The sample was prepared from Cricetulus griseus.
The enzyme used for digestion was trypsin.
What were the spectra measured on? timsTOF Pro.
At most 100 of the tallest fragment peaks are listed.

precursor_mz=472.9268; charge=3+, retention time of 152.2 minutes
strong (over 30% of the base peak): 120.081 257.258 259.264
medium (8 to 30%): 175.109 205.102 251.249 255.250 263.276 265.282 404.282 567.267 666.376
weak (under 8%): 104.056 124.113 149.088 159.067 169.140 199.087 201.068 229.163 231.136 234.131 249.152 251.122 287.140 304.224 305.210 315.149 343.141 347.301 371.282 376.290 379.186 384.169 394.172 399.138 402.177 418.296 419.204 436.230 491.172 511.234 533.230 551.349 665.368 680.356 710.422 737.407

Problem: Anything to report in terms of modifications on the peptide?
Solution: Modified: yes (a TMTpro tag on the N-terminus).

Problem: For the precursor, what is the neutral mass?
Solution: Neutral mass = 3 × (m/z − 1.00728) = 1415.759 Da.

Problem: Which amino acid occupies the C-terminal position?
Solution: R, arginine.

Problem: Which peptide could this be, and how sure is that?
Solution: (+304.21)-VFDAIMNFR
Confidence: high

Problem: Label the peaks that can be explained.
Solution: 436.230: y3+, 567.267: y4+, 680.356: y5+, 404.282: b1+, 551.349: b2+, 666.376: b3+, 737.407: b4+, 419.204: y3-NH3+, 376.290: a1+, 120.081: imm. F

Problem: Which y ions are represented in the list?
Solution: y3, y4 and y5.

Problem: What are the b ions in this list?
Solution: b1, b2, b3 and b4.

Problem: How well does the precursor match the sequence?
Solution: theoretical_mz=472.9258; error=+2.1 ppm.